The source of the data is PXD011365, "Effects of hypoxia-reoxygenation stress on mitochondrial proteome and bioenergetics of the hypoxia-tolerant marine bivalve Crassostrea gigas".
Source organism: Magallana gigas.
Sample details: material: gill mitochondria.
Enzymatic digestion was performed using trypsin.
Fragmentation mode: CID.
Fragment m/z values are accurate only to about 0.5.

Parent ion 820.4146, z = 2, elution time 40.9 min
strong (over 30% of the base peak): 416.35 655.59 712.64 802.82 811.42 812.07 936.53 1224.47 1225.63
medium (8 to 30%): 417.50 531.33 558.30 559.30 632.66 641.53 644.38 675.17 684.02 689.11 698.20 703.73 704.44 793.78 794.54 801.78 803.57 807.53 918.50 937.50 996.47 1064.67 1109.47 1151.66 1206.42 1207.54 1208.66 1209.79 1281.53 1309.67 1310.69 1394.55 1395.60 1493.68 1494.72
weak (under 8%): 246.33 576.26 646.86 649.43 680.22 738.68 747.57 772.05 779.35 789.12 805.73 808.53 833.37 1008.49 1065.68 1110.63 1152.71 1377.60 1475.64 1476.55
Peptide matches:
- SENTGSKEYIDGLVK: 99%
Mods: none; Calculated mass: 1638.8101 Da; Explained intensity: 71%; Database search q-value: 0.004; Observed mass: 1638.815 Da; Residues whose order the peaks leave open: S1-E2
Explained peaks: y2 at 246.33 | y4 at 416.35 | y4+i at 417.50 | y5 at 531.33 | b6-H2O at 558.30 | b6 at 576.26 | b12^2 at 641.53 | y6 at 644.38 | y12^2 at 655.59 | b7 at 704.44 | y13^2 at 712.64 | b14^2 at 747.57 | y7 at 807.53 | y7+i at 808.53 | precursor-H2O^2 at 811.42 | b8 at 833.37 | y8-H2O at 918.50 | y8 at 936.53 | y8+i at 937.50 | b9 at 996.47 | y9 at 1064.67 | y9+i at 1065.68 | b10 at 1109.47 | b10+i at 1110.63 | y10 at 1151.66 | y10+i at 1152.71 | y11 at 1208.66 | y11+i at 1209.79 | b11 at 1224.47 | b11+i at 1225.63 | b12 at 1281.53 | y12 at 1309.67 | b13-NH3 at 1377.60 | b13 at 1394.55 | b13+i at 1395.60 | b14-H2O at 1475.64 | b14-H2O+i at 1476.55 | b14 at 1493.68 | b14+i at 1494.72